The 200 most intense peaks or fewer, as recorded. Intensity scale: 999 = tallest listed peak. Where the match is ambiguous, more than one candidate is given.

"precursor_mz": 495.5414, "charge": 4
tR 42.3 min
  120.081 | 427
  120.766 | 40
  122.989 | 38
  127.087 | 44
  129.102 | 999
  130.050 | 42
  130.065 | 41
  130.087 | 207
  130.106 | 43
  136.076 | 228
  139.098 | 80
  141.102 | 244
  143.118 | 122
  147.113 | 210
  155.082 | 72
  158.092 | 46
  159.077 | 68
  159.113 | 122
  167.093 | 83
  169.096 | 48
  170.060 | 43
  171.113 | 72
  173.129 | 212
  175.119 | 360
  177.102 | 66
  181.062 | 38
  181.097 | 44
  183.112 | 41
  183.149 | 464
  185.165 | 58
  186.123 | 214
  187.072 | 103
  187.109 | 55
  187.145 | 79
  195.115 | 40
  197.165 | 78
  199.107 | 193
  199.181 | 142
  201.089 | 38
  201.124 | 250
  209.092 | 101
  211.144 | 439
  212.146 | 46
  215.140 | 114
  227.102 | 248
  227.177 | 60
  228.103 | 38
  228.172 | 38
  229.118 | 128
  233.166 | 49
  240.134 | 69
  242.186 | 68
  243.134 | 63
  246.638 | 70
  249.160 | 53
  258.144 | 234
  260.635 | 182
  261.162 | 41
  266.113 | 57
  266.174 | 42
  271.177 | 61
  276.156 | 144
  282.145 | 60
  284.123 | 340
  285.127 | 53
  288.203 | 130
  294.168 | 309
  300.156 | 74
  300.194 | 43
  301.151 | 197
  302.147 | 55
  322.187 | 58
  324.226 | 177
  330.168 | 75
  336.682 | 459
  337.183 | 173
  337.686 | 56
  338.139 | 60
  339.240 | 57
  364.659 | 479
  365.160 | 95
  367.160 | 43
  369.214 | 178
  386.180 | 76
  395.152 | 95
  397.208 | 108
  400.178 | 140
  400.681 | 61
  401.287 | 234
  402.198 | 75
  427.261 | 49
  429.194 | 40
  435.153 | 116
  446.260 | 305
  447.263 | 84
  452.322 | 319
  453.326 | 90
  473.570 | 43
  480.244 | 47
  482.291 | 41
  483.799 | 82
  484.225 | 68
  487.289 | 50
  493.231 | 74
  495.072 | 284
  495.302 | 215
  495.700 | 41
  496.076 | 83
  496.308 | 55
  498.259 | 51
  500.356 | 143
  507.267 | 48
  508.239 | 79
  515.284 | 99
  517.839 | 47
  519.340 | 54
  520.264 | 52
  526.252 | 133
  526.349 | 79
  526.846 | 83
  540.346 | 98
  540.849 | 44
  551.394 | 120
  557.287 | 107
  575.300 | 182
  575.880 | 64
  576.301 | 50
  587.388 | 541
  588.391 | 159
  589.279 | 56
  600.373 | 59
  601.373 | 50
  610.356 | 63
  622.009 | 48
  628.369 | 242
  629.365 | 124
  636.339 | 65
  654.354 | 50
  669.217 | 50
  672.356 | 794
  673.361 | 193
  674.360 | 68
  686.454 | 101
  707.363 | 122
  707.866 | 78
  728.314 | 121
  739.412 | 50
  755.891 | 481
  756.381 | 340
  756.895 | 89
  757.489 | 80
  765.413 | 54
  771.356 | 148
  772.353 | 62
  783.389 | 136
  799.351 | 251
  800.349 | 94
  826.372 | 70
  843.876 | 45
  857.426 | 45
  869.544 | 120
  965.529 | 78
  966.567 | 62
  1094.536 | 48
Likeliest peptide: [Carbamidomethyl]-KDTIIKPLLVEPEGLEK (55%) or K[Carbamidomethyl]DTIIKPLLVEPEGLEK (10%) or KD[Carbamidomethyl]TIIKPLLVEPEGLEK (10%)
Too few site-determining ions to place the modification firmly.
Annotated peaks, assuming the first: 147.113 -> y1 | 276.156 -> y2 | 446.260 -> y4 | 575.300 -> y5 | 672.356 -> y6 | 336.682 -> y6(2+) | 186.123 -> b1 | 301.151 -> b2 | 402.198 -> b3 | 515.284 -> b4 | 258.144 -> b4(2+) | 628.369 -> b5 | 427.261 -> b7(2+) | 483.799 -> b8(2+) | 540.346 -> b9(2+) | 129.102 -> y1-18 | 130.087 -> y1-17 | 557.287 -> y5-18 | 654.354 -> y6-18 | 783.389 -> y7-18 | 284.123 -> b2-17 | 498.259 -> b4-17 | 610.356 -> b5-18 | 487.289 -> a4 | 600.373 -> a5 | 282.145 -> EGL-18 internal | 300.156 -> EGL internal | 324.226 -> PLL internal | 330.168 -> DTI internal | 339.240 -> IKP internal | 397.208 -> PEGL internal | 429.194 -> EGLE internal | 452.322 -> IIKP internal | 526.252 -> PEGLE internal | 285.127 -> b2-17 13C | 337.183 -> y6(2+) 13C | 337.686 -> y6(2+) 13C2 | 447.263 -> y4 13C | 453.326 -> IIKP internal 13C | 540.849 -> b9(2+) 13C | 576.301 -> y5 13C | 673.361 -> y6 13C | 674.360 -> y6 13C2

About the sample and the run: Species sampled: Megalocytivirus sp. Conditions of this sample: strain: FD201807; material: supernatant of virus-infected cells; genome: OQ475017. The enzyme used for digestion was trypsin. Fragmentation by HCD; spectra measured on Q Exactive HF.